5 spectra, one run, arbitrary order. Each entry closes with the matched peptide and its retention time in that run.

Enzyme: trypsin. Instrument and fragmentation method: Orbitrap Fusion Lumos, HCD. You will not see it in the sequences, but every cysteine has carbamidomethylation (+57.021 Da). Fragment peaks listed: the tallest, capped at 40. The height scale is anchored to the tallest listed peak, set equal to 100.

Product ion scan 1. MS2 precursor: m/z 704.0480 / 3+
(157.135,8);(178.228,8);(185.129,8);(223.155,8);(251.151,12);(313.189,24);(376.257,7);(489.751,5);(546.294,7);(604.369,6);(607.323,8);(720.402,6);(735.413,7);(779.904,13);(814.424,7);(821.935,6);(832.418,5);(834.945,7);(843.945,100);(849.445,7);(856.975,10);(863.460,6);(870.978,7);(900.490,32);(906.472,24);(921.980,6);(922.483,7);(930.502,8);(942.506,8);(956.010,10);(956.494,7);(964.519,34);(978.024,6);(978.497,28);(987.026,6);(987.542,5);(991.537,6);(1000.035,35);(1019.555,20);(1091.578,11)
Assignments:
ion	m/z
y3 +KTK	376.257
y5 +ID	604.369
y6 +M	735.413
y7 +Q	863.460
y8 +D	978.497
y8++	489.751
y9 +I	1091.578
y9++	546.294
y16++	930.502
b2 +HL	251.151
b5 +QID	607.323
b6 +I	720.402
b7 +E	849.445
b8 +G	906.472
b9 +L	1019.555
y16-NH3++	921.980
y17-H2O++	978.024
b7-NH3	832.418
a2	223.155
y16-NH3++ 13C	922.483
Candidate: HLQIDIEGLIDQMIDKTK (confidence 99%)
RT: 96.4 min

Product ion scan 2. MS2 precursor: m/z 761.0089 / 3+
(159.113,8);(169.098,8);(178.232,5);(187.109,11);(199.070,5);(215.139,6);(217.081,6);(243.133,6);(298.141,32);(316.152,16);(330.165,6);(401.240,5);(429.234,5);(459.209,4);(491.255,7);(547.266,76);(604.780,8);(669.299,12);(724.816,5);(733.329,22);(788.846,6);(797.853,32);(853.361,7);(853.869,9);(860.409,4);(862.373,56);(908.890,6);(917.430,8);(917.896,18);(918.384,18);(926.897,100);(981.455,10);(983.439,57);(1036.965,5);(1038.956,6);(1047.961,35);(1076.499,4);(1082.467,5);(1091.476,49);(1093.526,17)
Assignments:
ion	m/z
y3 +RCR	491.255
y8	1093.526
y8++	547.266
y9++ +D	604.780
y10++ +E	669.299
y11++ +Q	733.329
y12++ +E	797.853
y13++ +E	862.373
y14++ +E	926.897
y15++ +I	983.439
y16++ +E	1047.961
y17++ +S	1091.476
b2 +VS	187.109
b3 +E	316.152
b4 +I	429.234
y8-NH3	1076.499
y11-NH3++	724.816
y12-H2O++	788.846
y13-NH3++	853.869
y14-H2O++	917.896
y14-NH3++	918.384
y16-H2O++	1038.956
y17-H2O++	1082.467
b2-H2O	169.098
b3-H2O	298.141
a2	159.113
a4	401.240
internal-SE-H2O	199.070
internal-EI-CO	215.139
internal-SE	217.081
internal-EI	243.133
internal-SEI	330.165
internal-SEIE	459.209
Candidate: VSEIEEEQEDPYLNDRCR (confidence 99%)
RT: 46.7 min

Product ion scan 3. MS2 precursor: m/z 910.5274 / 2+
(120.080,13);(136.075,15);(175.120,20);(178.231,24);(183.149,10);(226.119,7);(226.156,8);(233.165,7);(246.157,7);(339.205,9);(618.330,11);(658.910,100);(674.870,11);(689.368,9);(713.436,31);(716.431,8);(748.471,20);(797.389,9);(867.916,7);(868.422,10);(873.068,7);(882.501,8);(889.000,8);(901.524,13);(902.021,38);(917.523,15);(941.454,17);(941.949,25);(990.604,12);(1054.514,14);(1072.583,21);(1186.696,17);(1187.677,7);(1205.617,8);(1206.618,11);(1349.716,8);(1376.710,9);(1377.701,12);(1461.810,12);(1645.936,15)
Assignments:
ion	m/z
y1 +R	175.120
y2 +A	246.157
y6	748.471
y8 +LE	990.604
y11++ +LGR	658.910
b9	1072.583
b10++ +Y	618.330
b11++ +L	674.870
b12 +L	1461.810
b14 +LA	1645.936
y10-NH3	1186.696
a2	233.165
p-H2O++	901.524
p-NH3++	902.021
immonium F	120.080
immonium Y	136.075
Candidate: LFQDLGRLEYLLLAR (confidence 99%)
RT: 96.3 min

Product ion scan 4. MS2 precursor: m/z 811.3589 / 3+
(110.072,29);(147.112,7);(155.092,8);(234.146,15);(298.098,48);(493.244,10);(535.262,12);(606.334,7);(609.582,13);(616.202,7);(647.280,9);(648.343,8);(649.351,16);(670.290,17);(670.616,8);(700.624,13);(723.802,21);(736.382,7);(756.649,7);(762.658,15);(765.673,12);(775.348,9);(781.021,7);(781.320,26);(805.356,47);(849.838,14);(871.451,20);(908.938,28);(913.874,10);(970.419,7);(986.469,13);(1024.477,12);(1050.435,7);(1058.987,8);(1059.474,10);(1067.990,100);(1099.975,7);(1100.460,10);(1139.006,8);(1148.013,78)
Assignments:
ion	m/z
y1 +K	147.112
y2 +S	234.146
y4 +CV	493.244
y5 +L	606.334
y7 +HQ	871.451
y8 +D	986.469
y15++	908.938
y17++ +CA	1024.477
y18++ +S	1067.990
y19++ +C	1148.013
y19+++	765.673
b2 +HC	298.098
b5 +SCA	616.202
b12++	723.802
b13++ +D	781.320
b14++ +H	849.838
b15++ +Q	913.874
b16++ +L	970.419
b17++ +C	1050.435
b18++ +V	1099.975
y18-H2O++	1058.987
y18-NH3++	1059.474
y19-H2O++	1139.006
p-H2O+++	805.356
immonium H	110.072
Candidate: HCSCAPGYRLEDDHQLCVSK (confidence 99%)
RT: 41.6 min

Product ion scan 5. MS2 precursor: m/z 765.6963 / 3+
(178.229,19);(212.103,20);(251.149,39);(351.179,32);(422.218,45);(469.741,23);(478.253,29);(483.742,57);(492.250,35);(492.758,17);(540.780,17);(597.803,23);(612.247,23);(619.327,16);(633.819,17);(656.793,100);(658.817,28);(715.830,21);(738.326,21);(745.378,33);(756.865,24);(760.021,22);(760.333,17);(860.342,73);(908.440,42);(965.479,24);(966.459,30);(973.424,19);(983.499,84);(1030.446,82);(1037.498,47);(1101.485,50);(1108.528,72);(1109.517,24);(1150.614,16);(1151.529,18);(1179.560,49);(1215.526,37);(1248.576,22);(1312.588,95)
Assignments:
ion	m/z
y4	612.247
y6 +TM(ox)	860.342
y7 +L	973.424
y8 +G	1030.446
y9 +A	1101.485
y10 +N	1215.526
y11 +P	1312.588
y11++	656.793
y12++ +Y	738.326
b2 +HL	251.149
b8	983.499
b8++	492.250
b9++ +P	540.780
b10++ +N	597.803
y10-CH4SO	1151.529
y11-CH4SO	1248.576
b8-H2O	965.479
b8-NH3	966.459
b8-NH3++	483.742
p-NH3+++	760.021
internal-PN	212.103
Candidate: HLKTPENYPNAGLTM(ox)NYCR (confidence 99%)
RT: 44.5 min